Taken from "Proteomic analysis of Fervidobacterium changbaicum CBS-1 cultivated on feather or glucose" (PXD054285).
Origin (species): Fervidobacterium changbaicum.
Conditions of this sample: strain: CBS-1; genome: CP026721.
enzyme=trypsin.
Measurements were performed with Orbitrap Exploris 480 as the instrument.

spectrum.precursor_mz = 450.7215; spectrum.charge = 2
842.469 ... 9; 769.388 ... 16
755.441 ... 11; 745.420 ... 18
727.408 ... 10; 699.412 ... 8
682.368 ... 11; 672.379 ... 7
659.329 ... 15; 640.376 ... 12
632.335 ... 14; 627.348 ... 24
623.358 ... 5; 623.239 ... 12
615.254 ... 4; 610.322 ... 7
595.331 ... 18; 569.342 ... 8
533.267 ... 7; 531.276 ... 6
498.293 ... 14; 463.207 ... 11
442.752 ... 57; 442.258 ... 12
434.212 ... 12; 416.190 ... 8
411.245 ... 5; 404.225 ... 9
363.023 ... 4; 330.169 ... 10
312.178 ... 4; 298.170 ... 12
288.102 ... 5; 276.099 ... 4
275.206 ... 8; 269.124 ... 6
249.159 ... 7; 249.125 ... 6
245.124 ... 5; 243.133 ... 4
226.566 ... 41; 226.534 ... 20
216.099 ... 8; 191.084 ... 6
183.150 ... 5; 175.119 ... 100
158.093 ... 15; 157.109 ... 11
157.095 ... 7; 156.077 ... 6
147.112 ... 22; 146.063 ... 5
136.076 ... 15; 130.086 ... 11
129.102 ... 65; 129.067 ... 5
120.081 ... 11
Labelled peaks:
| m/z | ion |
|---|---|
| 175.119 | y1 |
| 312.178 | y2 |
| 411.245 | y3 |
| 595.331 | y5 |
| 298.170 | y5^2 |
| 682.368 | y6 |
| 769.388 | y7 |
| 157.109 | y1-18 |
| 158.093 | y1-17 |
| 288.102 | b3-18 |
| 191.084 | a2 |
Proposed peptides:
1. MSSPSVHR (confidence 0.99)
Chemical formula: C36H61N13O12S
Theoretical neutral mass: 899.4283 Da
Precursor error: +0.1 ppm
Matched intensity: 26%
Backbone bonds with an ion: 6 of 7
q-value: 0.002
From protein: 4Fe-4S dicluster domain-containing protein (CBS1_09600, A0ABX5QU33)
Location: 134-141
Organism: Fervidobacterium changbaicum
Stretches of unproven order: P4-S5